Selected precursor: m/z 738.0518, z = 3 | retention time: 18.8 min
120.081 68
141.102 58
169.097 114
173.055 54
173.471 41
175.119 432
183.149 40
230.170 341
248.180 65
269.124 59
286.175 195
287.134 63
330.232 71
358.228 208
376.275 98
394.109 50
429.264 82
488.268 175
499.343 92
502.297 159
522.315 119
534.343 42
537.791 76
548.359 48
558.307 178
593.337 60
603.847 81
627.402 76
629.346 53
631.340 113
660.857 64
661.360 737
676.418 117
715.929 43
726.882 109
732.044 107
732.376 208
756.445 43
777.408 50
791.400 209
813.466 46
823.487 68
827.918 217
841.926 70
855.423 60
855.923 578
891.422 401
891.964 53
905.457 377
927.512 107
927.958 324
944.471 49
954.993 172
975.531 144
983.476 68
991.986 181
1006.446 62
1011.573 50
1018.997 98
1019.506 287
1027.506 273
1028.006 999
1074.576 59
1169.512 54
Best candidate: [+229.1629]-QAEAGK[+229.1629]YDMEEVVER (0.90)
Elemental formula: C89[13C]8H156N22[15N]2O32S; Precursor mass error: +4.0 ppm; Intensity explained: 59%; Neutral mass: 2211.134 Da
Fragment annotation:
| m/z | ion |
|---|---|
| 661.360 | b8++ |
| 855.923 | b11++ |
| 175.119 | y1 |
| 891.422 | y7 |
| 905.457 | b12++ |
| 230.170 | intact tag |
| 927.958 | y14++ |
| 1019.506 | b14++ |
| 827.918 | y12++ |
| 791.400 | b10++ |
| 358.228 | b1 |
| 732.376 | p-NH3+++ |
| 558.307 | b3 |
| 954.993 | b13++ |
| 502.297 | y4 |
| 522.315 | b6++ |
| 631.340 | y5 |
| 726.882 | b9++ |
| 732.044 | p-H2O+++ |
| 429.264 | b2 |
| 603.847 | b7++ |
| 330.232 | a1 |
| 287.134 | y2-NH3 |
| 1006.446 | y8 |
| 1169.512 | y9 |
| 629.346 | b4 |

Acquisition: Taxonomy: Thermochaetoides thermophila. The protein sample was treated with trypsin for digestion. Peptides were fragmented with HCD and the spectra were recorded on Q Exactive Plus.